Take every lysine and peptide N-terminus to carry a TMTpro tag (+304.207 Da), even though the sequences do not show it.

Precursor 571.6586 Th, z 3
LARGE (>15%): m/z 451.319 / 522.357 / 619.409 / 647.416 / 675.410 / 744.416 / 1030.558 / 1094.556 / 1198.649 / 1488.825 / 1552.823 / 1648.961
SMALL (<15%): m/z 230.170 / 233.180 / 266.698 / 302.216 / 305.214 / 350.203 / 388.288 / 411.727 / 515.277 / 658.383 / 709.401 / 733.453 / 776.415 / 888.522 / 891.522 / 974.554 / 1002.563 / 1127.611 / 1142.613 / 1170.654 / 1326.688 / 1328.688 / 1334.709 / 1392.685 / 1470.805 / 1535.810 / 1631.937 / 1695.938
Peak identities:
y1 +K 451.319
y2 +A 522.357
y3 +P 619.409
y4 +N 733.453
y6 +AS 891.522
b3 +RVD 675.410
b4++ +M(ox) 411.727
b7 +ASN 1094.556
y7-CH4SO 974.554
b3-NH3 658.383
b7-CH4SO 1030.558
b8-CH4SO 1127.611
b9-CH4SO 1198.649
a3 647.416
whole tag 305.214
Proposed peptide: RVDM(ox)ASNPAK
P(correct): 99%
Theoretical neutral mass: 1711.9536 Da | Explained intensity: 48% | Bond coverage: 6 of 9 | Taxon: Mus musculus | Observed mass: 1711.954 Da | Order taken from the database: R1-D3, A5-S6

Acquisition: Source organism: Mus musculus. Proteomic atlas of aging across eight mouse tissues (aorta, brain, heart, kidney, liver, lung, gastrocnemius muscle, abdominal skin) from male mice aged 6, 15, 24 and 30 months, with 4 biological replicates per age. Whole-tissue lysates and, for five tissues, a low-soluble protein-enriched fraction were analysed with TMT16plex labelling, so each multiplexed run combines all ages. Experimental condition: strain: C57BL/6J; genotype: wild type; mixed in run: ages 6, 15, 24 and 30 months. The digesting enzyme was trypsin. Instrument: Orbitrap Fusion Lumos.